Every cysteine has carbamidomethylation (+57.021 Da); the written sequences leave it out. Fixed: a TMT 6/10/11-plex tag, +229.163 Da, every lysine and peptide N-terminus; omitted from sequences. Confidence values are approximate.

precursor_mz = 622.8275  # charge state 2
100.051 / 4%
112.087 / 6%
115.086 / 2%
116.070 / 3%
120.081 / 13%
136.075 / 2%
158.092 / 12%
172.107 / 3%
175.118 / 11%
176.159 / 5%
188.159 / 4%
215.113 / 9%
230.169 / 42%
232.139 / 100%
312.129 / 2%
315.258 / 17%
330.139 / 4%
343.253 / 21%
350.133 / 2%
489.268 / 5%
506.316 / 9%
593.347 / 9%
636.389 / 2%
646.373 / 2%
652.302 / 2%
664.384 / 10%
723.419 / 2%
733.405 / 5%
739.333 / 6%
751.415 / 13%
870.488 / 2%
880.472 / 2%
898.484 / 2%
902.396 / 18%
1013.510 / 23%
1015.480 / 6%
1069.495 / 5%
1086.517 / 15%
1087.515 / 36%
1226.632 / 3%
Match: IYSASFDGR
P(correct): 99%
Could also be: none in contention
Formula: C53[13C]4H86N13[15N]O17 | Share of listed intensity explained: 79% | Backbone bonds with an ion: 8 of 8 | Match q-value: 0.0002 | Protein: Actin-interacting protein 1 (NEMVEDRAFT_v1g164461, A7RZB4) | Taxon: Nematostella vectensis | Order not fixed by the main ion series: none
Peak identities: R-NH3 immonium = 112.09; F immonium = 120.08; Y immonium = 136.08; y1-NH3 = 158.09; y1 = 175.12; y2-NH3 = 215.11; tag ion = 230.17; y2 = 232.14; a1 = 315.26; y3-NH3 = 330.14; b1 = 343.25; internal SFD = 350.13; b2 = 506.32; b3 = 593.35; a4 = 636.39; b4-H2O = 646.37; y6 = 652.30; b4 = 664.38; a5 = 723.42; b5-H2O = 733.41; y7 = 739.33; b5 = 751.42; a6 = 870.49; b6-H2O = 880.47; b6 = 898.48; y8 = 902.40; b7 = 1013.51

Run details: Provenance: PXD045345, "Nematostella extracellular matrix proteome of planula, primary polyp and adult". The sample is from Nematostella vectensis. Digested with trypsin. The mass spectrometer was Q Exactive.